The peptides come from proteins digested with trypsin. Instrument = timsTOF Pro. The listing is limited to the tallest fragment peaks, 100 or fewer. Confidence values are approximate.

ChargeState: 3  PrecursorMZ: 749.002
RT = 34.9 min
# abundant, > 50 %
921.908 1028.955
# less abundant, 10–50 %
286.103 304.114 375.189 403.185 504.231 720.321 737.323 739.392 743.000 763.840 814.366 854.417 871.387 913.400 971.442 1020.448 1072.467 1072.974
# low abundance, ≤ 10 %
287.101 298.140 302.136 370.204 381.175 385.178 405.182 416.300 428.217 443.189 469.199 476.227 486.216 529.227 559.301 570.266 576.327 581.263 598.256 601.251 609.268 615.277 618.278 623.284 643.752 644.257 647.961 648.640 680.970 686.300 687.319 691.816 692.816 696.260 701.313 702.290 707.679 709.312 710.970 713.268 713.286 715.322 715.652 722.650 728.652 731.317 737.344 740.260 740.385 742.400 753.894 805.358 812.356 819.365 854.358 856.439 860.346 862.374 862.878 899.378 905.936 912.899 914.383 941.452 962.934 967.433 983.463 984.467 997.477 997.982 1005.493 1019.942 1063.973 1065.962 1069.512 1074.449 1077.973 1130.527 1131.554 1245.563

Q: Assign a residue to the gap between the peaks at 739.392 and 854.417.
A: Spacing 115.025 -> aspartate (D), residue mass 115.027.

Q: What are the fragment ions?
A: 286.103 = b3-H2O; 302.136 = SDV internal; 304.114 = b3; 370.204 = y5(2+); 375.189 = a4; 385.178 = b4-H2O; 403.185 = b4; 416.300 = y3; 486.216 = b5-H2O; 504.231 = b5; 559.301 = y4-NH3; 576.327 = y4; 601.251 = b6-NH3; 618.278 = b6; 623.284 = y9(2+); 647.961 = y16(3+); 691.816 = y10(2+); 701.313 = b7-H2O; 702.290 = b7-NH3; 715.322 = y18(3+); 715.652 = y18(3+) M+1; 720.321 = y11(2+); 739.392 = y5; 743.000 = precursor-H2O(3+); 763.840 = y12(2+); 805.358 = y13-H2O(2+); 814.366 = y13(2+); 854.417 = y6; 862.374 = y14-H2O(2+); 862.878 = y14-NH3(2+); 871.387 = y14(2+); 912.899 = y15-H2O(2+); 913.400 = y15-NH3(2+); 921.908 = y15(2+); 962.934 = y16-NH3(2+); 971.442 = y16(2+); 983.463 = y7; 984.467 = y7 M+1; 1019.942 = y17-H2O(2+); 1020.448 = y17-NH3(2+); 1028.955 = y17(2+); 1063.973 = y18-NH3(2+); 1072.467 = y18(2+); 1072.974 = y18(2+) M+1; 1130.527 = y8; 1245.563 = y9

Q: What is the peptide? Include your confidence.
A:
  TSDVTNTSGHDFEDYC[Carbamidomethyl]LKR [0.99]